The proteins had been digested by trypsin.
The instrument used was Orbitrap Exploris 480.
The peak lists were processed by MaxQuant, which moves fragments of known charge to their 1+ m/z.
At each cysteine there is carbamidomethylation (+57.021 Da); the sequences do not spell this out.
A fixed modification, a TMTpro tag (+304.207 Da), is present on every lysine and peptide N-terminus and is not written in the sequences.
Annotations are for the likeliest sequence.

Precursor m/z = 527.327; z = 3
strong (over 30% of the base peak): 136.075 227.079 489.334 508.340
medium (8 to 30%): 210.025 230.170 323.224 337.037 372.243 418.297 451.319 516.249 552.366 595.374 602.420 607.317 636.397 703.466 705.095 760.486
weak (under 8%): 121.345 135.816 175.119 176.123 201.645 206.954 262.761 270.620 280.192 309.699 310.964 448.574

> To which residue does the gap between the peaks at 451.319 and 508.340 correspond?
Difference 57.021, in line with glycine (G) (residue mass 57.021).

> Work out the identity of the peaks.
451.319 y1 | 508.340 y2 | 636.397 y4 | 418.297 b1 | 489.334 b2 | 602.420 b3 | 703.466 b4 | 760.486 b5

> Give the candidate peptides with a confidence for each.
* IALTGPSGAGK 99%

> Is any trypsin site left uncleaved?
Count: 0.